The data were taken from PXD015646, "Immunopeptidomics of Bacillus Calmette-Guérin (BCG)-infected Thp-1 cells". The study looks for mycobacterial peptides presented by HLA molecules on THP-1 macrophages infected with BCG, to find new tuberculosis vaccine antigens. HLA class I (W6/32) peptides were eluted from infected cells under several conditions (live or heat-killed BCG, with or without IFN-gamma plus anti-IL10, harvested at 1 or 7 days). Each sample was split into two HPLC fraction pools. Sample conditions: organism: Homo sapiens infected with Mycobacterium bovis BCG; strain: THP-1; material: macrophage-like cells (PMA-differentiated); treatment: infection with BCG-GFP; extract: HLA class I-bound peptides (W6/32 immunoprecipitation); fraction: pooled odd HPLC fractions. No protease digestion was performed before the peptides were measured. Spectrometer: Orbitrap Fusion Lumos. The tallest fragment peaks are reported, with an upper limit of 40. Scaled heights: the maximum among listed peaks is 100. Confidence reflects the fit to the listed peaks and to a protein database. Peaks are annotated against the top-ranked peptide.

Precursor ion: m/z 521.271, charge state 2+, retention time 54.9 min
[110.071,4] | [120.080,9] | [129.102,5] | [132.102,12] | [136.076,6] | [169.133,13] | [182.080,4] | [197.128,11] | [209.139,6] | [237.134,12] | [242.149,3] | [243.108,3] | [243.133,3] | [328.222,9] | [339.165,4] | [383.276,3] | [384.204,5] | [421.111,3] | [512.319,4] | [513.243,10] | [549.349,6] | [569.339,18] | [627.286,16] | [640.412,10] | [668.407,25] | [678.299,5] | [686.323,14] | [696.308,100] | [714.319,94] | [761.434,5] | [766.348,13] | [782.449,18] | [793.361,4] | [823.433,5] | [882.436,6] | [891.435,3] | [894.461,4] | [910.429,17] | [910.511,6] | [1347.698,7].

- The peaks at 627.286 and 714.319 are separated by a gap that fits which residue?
  Gap 87.033: serine (S), residue mass 87.032.

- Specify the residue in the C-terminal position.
  The residue is leucine or isoleucine (L/I).

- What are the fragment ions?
  110.071 = imm H | 120.080 = imm F | 132.102 = y1 | 169.133 = int PV-CO | 197.128 = int PV | 209.139 = a2 | 237.134 = b2 | 328.222 = y3 | 384.204 = b3 | 513.243 = b4 | 627.286 = b5 | 686.323 = a6 | 696.308 = b6-H2O | 714.319 = b6 | 793.361 = b7-H2O | 910.429 = b8

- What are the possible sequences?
  HVFENSPVL, probability 99%